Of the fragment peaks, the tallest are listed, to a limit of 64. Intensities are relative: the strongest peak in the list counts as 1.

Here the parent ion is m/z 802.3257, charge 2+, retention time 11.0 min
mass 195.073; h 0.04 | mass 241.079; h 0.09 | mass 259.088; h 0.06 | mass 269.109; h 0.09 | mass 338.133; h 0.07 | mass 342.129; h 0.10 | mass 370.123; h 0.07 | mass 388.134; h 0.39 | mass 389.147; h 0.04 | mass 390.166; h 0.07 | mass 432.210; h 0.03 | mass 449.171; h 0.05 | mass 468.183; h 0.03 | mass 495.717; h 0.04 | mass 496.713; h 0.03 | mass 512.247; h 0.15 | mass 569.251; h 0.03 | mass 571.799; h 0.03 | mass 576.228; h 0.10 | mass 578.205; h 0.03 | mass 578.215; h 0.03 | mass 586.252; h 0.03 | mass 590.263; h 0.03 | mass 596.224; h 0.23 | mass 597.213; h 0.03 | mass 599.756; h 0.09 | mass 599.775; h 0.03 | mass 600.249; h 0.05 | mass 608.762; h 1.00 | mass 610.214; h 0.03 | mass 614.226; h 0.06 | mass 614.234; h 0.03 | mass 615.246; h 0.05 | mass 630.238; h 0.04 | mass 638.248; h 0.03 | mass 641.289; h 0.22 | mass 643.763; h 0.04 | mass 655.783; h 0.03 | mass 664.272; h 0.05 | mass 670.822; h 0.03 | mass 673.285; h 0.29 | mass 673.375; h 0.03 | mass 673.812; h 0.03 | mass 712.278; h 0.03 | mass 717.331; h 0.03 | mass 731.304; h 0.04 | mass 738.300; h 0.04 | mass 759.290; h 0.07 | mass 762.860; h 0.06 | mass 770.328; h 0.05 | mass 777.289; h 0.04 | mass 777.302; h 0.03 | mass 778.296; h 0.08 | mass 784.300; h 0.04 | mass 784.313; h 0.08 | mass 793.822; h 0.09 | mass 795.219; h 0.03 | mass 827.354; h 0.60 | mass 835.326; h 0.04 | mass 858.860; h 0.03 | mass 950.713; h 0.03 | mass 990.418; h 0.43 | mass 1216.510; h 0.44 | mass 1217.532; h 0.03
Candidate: EEEPEYGEESRSY [confident, 99%]
Elemental formula: C67H94N16O30
Theoretical neutral mass: 1602.6322 Da
Intensity explained: 75%
Taxon: Mus musculus
Precursor neutral mass: 1602.637 Da
Order taken from the database: P4-E5, S10-R11, S12-Y13
Ions assigned:
241.079,b2-H2O
259.088,b2
269.109,y2
370.123,b3-H2O
388.134,b3
390.166,int PEY
495.717,y8(2+)
512.247,y4
576.228,int PEYGE
596.224,b5-H2O
599.756,y10-H2O(2+)
600.249,y10-NH3(2+)
608.762,y10(2+)
614.234,b5
641.289,y5
664.272,y11-H2O(2+)
673.285,y11(2+)
759.290,b6-H2O
770.328,y6
777.289,b6
793.822,p-NH3(2+)
827.354,y7
990.418,y8
1216.510,y10

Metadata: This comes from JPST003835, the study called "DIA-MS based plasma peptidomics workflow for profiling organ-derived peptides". The sample originates from Mus musculus. Experimental condition: material: cerebellum; extract: endogenous peptide extract. A protease was not used on the sample before the peptides were measured. Measurements were performed with timsTOF HT as the instrument.